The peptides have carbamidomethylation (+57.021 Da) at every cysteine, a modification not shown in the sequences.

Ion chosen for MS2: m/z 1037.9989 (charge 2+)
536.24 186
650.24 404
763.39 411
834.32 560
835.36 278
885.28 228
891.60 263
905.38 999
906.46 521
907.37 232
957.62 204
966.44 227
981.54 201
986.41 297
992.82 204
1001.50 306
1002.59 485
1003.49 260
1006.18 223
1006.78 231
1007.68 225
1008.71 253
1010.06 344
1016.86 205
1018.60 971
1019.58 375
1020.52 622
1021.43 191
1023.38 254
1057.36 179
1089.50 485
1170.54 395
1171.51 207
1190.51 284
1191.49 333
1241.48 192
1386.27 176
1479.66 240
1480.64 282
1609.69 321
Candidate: APGQLECETAIAALN(+0.98)SCLR, probability 0.90
PTMs: deamidation on N15
Molecular formula: C85H143N25O31S2
Share of listed intensity explained: 63%
From protein: Talin-1 (Tln1, P26039)
Position in protein: 1655-1673
Identified fragments:
| m/z | ion |
|---|---|
| 905.38 | y8+ |
| 1018.60 | y9+ |
| 834.32 | y7+ |
| 906.46 | y8+ isotope |
| 1002.59 | y18++ |
| 1089.50 | y10+ |
| 763.39 | y6+ |
| 650.24 | y5+ |
| 1170.54 | b11+ |
| 1019.58 | y9+ isotope |
| 1609.69 | b16-H2O+ |
| 1001.50 | y9-NH3+ |
| 986.41 | b9+ |
| 1190.51 | y11+ |
| 835.36 | y7+ isotope |
| 1479.66 | y13+ |
| 885.28 | b8+ |
| 1171.51 | b11+ isotope |
| 1241.48 | b12+ |
| 536.24 | y10-H2O++ |
| 1057.36 | b10+ |

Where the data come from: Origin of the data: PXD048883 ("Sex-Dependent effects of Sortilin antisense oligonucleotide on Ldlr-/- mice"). The biological material was derived from Mus musculus. The study tests whether silencing sortilin with an antisense oligonucleotide reduces atherosclerosis and vascular calcification, and whether the effect depends on sex. Male and female Ldlr-deficient mice on a high-fat diet received a control antisense oligonucleotide or the sortilin one for 15 weeks (n=5 per group). Aortic arches were analysed by label-free proteomics. Recorded for this sample: material: aortic arch; genotype: Ldlr knockout; medium: high-fat diet; time: 15 weeks of treatment; treatment: control antisense oligonucleotide (ASO-CT). Enzyme used for proteolysis: trypsin. How were the spectra acquired? On Orbitrap Fusion Lumos, using CID. Fragment masses are of low resolution, good to about 0.5 m/z.